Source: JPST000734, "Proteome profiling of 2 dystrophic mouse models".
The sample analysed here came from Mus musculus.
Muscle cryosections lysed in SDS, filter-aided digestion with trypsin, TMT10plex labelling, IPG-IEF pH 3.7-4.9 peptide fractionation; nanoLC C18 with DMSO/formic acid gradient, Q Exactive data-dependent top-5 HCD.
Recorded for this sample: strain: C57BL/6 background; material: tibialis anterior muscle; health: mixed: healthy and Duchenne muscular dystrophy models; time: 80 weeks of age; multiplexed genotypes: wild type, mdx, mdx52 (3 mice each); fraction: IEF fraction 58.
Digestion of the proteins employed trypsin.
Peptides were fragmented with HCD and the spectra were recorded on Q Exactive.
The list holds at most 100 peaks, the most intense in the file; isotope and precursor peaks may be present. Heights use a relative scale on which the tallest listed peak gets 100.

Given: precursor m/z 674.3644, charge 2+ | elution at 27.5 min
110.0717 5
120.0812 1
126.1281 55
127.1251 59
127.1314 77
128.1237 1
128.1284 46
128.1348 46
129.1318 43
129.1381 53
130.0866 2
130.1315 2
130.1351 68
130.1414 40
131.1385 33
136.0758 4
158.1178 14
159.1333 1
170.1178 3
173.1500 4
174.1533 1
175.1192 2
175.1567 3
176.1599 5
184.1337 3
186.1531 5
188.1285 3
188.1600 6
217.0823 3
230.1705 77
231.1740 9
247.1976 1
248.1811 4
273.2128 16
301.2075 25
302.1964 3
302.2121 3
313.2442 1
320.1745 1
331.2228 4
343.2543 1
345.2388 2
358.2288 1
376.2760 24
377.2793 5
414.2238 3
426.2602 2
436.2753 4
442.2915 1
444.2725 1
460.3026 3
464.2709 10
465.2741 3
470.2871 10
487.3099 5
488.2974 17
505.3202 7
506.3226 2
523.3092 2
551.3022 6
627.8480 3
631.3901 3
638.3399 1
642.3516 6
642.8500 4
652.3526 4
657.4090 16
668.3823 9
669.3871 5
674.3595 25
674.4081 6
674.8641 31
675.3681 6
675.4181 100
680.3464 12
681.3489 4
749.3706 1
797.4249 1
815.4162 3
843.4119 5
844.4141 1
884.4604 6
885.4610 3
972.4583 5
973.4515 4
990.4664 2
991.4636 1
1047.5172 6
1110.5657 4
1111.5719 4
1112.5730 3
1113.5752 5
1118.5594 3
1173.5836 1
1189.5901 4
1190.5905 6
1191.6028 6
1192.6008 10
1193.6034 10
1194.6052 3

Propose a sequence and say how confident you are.
  [TMT6plex]-AYSEYEK[TMT6plex] (confidence 0.99)

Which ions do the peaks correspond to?
* 126.13 = reporter ion
* 127.13 = reporter ion
* 127.13 = reporter ion
* 128.12 = reporter ion
* 128.13 = reporter ion
* 128.13 = reporter ion
* 129.13 = reporter ion
* 129.14 = reporter ion
* 130.13 = reporter ion
* 130.14 = reporter ion
* 130.14 = reporter ion
* 131.14 = reporter ion
* 136.08 = immonium Y
* 230.17 = tag ion
* 231.17 = tag ion isotope
* 273.21 = a1
* 301.21 = b1
* 302.21 = b1 isotope
* 376.28 = y1
* 377.28 = y1 isotope
* 436.28 = a2
* 464.27 = b2
* 465.27 = b2 isotope
* 487.31 = y2-H2O
* 488.30 = y2-NH3
* 505.32 = y2
* 506.32 = y2 isotope
* 523.31 = a3
* 551.30 = b3
* 652.35 = a4
* 668.38 = y3
* 669.39 = y3 isotope
* 674.36 = precursor++
* 674.86 = precursor++ isotope
* 675.37 = precursor++ 2nd isotope
* 680.35 = b4
* 681.35 = b4 isotope
* 797.42 = y4
* 815.42 = a5
* 843.41 = b5
* 844.41 = b5 isotope
* 884.46 = y5
* 885.46 = y5 isotope
* 972.46 = b6
* 1047.52 = y6

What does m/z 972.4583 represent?
At m/z 972.4583 the ion is b6, which denotes the first 6 residues (AYSEYE), charge 1+.

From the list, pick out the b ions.
b1, b2, b3, b4, b5 and b6.